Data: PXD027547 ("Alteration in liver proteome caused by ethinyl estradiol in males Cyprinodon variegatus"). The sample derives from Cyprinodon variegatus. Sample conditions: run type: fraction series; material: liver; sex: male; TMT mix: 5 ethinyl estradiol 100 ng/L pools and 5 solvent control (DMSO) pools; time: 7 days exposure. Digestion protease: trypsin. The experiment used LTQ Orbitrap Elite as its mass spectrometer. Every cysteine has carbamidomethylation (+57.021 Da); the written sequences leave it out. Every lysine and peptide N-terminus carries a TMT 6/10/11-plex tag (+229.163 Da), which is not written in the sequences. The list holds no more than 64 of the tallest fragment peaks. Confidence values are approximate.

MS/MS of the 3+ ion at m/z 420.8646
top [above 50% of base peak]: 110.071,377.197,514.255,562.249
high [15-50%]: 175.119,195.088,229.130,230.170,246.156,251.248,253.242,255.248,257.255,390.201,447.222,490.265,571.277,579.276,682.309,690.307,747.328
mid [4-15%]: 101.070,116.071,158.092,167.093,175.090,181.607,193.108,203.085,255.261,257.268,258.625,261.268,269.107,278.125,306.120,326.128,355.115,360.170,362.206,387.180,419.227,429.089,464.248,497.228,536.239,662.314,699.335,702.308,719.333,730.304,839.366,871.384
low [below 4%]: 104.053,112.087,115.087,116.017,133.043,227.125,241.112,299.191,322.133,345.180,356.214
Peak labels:
175.12 → y1 +R
246.16 → y2 +A
377.20 → y3 +M
514.26 → y4 +H
571.28 → y5 +G
699.34 → y6 +Q
871.38 → y8 +GD
390.20 → b1 +C
447.22 → b2 +G
562.25 → b3 +D
690.31 → b4 +Q
747.33 → b5 +G
158.09 → y1-NH3
229.13 → y2-NH3
360.17 → y3-NH3
497.23 → y4-NH3
682.31 → y6-NH3
730.30 → b5-NH3
362.21 → a1
419.23 → a2
662.31 → a4
719.33 → a5
167.09 → internal GH-CO
175.09 → internal MA-CO
195.09 → internal GH
203.09 → internal MA
241.11 → internal HM-CO
269.11 → internal HM
326.13 → internal GHM
101.07 → imm. Q
104.05 → imm. M
110.07 → imm. H
112.09 → imm. R-NH3
133.04 → imm. C(cam)
230.17 → tag ion
Plausible peptides:
1. CGDQGHMAR	very strong
Mods: only the fixed ones; Elemental formula: C46[13C]4H82N17[15N]O16S2; Calculated mass: 1259.5702 Da; Share of listed intensity explained: 72%; Protein's organism: Cyprinodon variegatus; Residues the ladder does not order: none